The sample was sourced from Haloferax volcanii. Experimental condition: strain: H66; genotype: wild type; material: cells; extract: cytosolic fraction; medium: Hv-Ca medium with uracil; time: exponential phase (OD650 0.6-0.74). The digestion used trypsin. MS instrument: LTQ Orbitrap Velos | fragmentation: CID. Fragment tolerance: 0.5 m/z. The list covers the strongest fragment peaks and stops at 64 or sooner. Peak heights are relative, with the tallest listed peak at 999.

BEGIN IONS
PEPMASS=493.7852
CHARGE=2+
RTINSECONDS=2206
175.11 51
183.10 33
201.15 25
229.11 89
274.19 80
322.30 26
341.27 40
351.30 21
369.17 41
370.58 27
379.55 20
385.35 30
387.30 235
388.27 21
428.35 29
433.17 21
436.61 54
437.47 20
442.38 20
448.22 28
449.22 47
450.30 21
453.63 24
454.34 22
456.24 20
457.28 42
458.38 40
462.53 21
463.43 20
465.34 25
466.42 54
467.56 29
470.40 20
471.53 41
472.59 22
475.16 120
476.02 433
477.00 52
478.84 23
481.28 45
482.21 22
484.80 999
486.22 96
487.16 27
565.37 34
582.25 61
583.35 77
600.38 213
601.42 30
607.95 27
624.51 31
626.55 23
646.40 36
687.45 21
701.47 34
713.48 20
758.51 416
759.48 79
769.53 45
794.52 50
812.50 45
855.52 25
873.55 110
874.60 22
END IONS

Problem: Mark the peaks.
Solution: y1 175.11 | y2 274.19 | y3 387.30 | y4 486.22 | y5 600.38 | y6 701.47 | y7 758.51 | y8 873.55 | b2 229.11 | b7 713.48 | b8 812.50 | y8-H2O 855.52 | b4-H2O 369.17 | b8-H2O 794.52 | a2 201.15 | prec-H2O²⁺ 484.80 | y3 isotope 388.27 | y4 isotope 487.16 | y5 isotope 601.42 | y7 isotope 759.48 | y8 isotope 874.60

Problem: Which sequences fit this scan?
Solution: {"LDGTNVLVR": "99%"}

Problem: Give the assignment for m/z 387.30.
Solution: It is y3 at m/z 387.30: the last 3 residues (LVR), charge 1+.

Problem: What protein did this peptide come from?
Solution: Dihydroxyacetone kinase subunit DhaK (dhaK, A0A8T5CY34), residues 29 to 37.